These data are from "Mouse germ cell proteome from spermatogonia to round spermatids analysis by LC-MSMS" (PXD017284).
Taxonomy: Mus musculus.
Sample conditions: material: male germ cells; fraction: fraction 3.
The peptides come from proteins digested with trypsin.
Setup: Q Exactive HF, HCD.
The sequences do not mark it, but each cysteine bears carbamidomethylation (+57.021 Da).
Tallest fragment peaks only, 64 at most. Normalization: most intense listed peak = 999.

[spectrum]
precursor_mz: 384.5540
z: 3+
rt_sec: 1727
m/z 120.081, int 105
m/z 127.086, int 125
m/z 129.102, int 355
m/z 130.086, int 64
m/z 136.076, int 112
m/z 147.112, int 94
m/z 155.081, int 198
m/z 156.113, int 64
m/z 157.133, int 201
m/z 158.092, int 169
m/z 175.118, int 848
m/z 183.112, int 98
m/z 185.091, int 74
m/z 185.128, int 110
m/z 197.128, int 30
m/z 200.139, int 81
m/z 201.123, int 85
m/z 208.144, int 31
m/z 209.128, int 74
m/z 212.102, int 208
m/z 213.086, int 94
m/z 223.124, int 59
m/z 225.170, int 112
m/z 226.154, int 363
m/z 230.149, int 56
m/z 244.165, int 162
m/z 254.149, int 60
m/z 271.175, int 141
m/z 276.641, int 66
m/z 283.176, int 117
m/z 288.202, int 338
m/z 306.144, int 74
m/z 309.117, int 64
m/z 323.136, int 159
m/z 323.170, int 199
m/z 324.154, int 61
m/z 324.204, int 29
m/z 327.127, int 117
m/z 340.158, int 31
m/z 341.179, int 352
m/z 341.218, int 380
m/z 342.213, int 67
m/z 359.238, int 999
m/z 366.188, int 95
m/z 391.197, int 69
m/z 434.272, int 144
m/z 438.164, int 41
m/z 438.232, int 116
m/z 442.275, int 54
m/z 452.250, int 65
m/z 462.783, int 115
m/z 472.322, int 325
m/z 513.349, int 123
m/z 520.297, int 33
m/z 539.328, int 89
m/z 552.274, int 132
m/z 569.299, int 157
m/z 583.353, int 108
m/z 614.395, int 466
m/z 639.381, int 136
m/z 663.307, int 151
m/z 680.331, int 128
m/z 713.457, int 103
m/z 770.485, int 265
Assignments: y1 +R (175.12) | y2 +L (288.20) | y3 +A (359.24) | y4 +L (472.32) | b2 +KP (226.15) | b3 +D (341.18) | b4 +P (438.23) | b5 +N (552.27) | b5(2+) (276.64) | b6 +Q (680.33) | y1-17 (158.09) | y2-17 (271.18) | y3-17 (342.21) | y5-17 (583.35) | b2-18 (208.14) | b2-17 (209.13) | b3-18 (323.17) | b3-17 (324.15) | b6-17 (663.31) | LA-28 internal (157.13) | PD-28 internal (185.09) | LA internal (185.13) | PN internal (212.10) | PD internal (213.09) | DPN internal (327.13) | PNQ internal (340.16)
Best hit: KPDPNQLALR (99%)
Formula: C50H86N16O15 | Calculated monoisotopic mass: 1150.6459 Da | Precursor error: -4.9 ppm | Intensity explained: 54% | Protein: Serine/threonine-protein kinase 31 (Stk31, Q99MW1) | Location: 225-234 | Measured neutral mass: 1150.640 Da | Residues the ladder does not order: K1-P2